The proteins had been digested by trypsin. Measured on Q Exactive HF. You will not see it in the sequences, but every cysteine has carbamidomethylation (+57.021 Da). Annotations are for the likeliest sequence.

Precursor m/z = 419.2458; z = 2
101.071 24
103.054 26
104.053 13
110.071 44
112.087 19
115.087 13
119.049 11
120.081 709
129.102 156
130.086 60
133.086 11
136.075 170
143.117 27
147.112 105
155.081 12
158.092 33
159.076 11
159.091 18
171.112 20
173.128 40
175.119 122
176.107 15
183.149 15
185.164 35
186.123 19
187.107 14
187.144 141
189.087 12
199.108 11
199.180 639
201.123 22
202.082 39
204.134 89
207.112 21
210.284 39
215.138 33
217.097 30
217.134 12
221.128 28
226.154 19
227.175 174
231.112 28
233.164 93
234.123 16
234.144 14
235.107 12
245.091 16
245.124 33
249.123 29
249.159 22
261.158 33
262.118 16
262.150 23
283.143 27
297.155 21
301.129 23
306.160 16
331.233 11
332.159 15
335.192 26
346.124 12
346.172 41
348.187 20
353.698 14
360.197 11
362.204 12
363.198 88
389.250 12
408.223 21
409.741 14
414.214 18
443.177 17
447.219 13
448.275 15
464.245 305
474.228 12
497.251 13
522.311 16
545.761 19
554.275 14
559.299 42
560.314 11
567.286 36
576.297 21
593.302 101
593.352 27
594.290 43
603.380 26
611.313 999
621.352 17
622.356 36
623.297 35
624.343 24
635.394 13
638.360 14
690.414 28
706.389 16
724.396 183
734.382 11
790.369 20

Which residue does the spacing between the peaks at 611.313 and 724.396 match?
For a gap of 113.083, the match is leucine or isoleucine (L/I), with residue mass 113.084.

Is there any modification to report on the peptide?
No.

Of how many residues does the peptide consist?
It contains 7 residues.

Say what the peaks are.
[(175.119, "y_1 +R"), (262.150, "y_2 +S"), (363.198, "y_3 +T"), (464.245, "y_4 +T"), (611.313, "y_5 +F"), (306.160, "y_5^2+"), (724.396, "y_6 +L"), (227.175, "b_2 +LL"), (158.092, "y_1-NH3"), (245.124, "y_2-NH3"), (346.172, "y_3-NH3"), (447.219, "y_4-NH3"), (593.302, "y_5-H2O"), (594.290, "y_5-NH3"), (297.155, "y_5-H2O^2+"), (706.389, "y_6-H2O"), (353.698, "y_6-H2O^2+"), (199.180, "a_2"), (189.087, "internal TS"), (221.128, "internal FT-CO"), (231.112, "internal FT-H2O"), (233.164, "internal LF-CO"), (249.123, "internal FT"), (261.158, "internal LF"), (362.204, "internal LFT"), (112.087, "immonium R-NH3"), (120.081, "immonium F")]

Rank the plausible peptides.
LLFTTSR
Confidence: confident

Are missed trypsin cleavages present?
Missed sites: 0.

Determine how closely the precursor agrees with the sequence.
Error +1.7 ppm vs. calculated m/z 419.2451.

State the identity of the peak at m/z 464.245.
What appears at m/z 464.245 is y_4, namely the last 4 residues (TTSR), charge 1+.